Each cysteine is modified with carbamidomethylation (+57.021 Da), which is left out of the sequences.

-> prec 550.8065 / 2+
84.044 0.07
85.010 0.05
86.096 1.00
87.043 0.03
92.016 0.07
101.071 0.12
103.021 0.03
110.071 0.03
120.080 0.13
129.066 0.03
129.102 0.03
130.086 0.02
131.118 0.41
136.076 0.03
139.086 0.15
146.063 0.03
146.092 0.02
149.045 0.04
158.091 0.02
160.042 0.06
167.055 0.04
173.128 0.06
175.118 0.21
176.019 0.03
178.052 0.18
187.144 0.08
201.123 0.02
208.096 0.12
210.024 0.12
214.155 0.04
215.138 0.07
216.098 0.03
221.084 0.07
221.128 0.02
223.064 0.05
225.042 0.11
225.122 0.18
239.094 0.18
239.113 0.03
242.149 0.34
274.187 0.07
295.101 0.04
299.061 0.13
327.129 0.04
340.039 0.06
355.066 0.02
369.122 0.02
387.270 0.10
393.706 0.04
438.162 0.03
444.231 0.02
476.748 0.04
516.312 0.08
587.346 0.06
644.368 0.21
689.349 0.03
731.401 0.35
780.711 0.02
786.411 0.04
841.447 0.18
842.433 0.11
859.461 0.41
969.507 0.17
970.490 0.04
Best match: LQQSGAELVR, 99%
Mods: none
Formula: C46H81N15O16
Calculated monoisotopic mass: 1099.5986 Da
Intensity explained: 57%
Backbone bonds with an ion: 8 of 9
Cleavage: one end was not made by the enzyme
Marked peaks:
84.044 0.07 (E-H2O immonium)
85.010 0.05 (?)
86.096 1.00 (L/I immonium)
87.043 0.03 (?)
92.016 0.07 (?)
101.071 0.12 (Q immonium)
103.021 0.03 (?)
110.071 0.03 (?)
120.080 0.13 (?)
129.066 0.03 (internal GA)
129.102 0.03 (?)
130.086 0.02 (?)
131.118 0.41 (?)
136.076 0.03 (?)
139.086 0.15 (?)
146.063 0.03 (?)
146.092 0.02 (?)
149.045 0.04 (?)
158.091 0.02 (y1-NH3)
160.042 0.06 (?)
167.055 0.04 (?)
173.128 0.06 (?)
175.118 0.21 (y1)
176.019 0.03 (?)
178.052 0.18 (?)
187.144 0.08 (?)
201.123 0.02 (?)
208.096 0.12 (?)
210.024 0.12 (?)
214.155 0.04 (a2)
215.138 0.07 (?)
216.098 0.03 (internal QS)
221.084 0.07 (?)
221.128 0.02 (?)
223.064 0.05 (?)
225.042 0.11 (?)
225.122 0.18 (b2-NH3)
239.094 0.18 (?)
239.113 0.03 (?)
242.149 0.34 (b2)
274.187 0.07 (y2)
295.101 0.04 (?)
299.061 0.13 (?)
327.129 0.04 (?)
340.039 0.06 (?)
355.066 0.02 (?)
369.122 0.02 (?)
387.270 0.10 (y3)
393.706 0.04 (?)
438.162 0.03 (?)
444.231 0.02 (?)
476.748 0.04 (?)
516.312 0.08 (y4)
587.346 0.06 (y5)
644.368 0.21 (y6)
689.349 0.03 (?)
731.401 0.35 (y7)
780.711 0.02 (?)
786.411 0.04 (?)
841.447 0.18 (y8-H2O)
842.433 0.11 (y8-NH3)
859.461 0.41 (y8)
969.507 0.17 (y9-H2O)
970.490 0.04 (y9-NH3)

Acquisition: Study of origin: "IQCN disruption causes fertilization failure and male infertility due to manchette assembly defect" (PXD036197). The biological material was derived from Mus musculus. Recorded for this sample: strain: C57BL/6J; material: testis; time: 8 weeks of age; extract: calmodulin immunoprecipitation eluate. Proteins were proteolysed with trypsin. Run on Q Exactive HF. The peak lists were processed by MaxQuant, which moves fragments of known charge to their 1+ m/z.